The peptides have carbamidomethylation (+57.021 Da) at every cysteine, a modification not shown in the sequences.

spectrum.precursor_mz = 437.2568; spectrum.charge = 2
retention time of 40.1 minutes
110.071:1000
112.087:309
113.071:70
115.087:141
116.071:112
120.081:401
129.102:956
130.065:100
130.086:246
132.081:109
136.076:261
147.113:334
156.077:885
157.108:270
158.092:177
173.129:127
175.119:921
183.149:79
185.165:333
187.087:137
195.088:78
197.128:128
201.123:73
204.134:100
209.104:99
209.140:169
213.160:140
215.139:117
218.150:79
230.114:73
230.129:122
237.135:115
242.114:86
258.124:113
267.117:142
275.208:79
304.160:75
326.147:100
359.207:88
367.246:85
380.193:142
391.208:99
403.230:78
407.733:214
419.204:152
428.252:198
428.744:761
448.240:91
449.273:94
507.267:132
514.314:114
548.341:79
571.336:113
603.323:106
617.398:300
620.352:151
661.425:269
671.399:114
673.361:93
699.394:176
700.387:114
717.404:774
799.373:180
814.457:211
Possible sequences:
  RPLFGQR [99%]
Elemental formula: C39H64N14O9; Monoisotopic mass: 872.4981 Da; Precursor mass error: +1.1 ppm; Observed mass: 872.499 Da; Residues the ladder does not order: none
Peak assignments: {"112.087": "Imm-R-NH3", "120.081": "Imm-F", "157.108": "y1-H2O", "158.092": "y1-NH3", "175.119": "y1", "237.135": "b2-NH3", "359.207": "y6^2", "367.246": "b3", "428.252": "precursor-H2O^2", "428.744": "precursor-NH3^2", "507.267": "y4", "514.314": "b4", "571.336": "b5", "603.323": "y5-NH3", "620.352": "y5", "671.399": "a6", "699.394": "b6", "717.404": "y6"}

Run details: The peptides come from proteins digested with trypsin. Spectra were acquired by HCD fragmentation; the instrument was Orbitrap Exploris 480.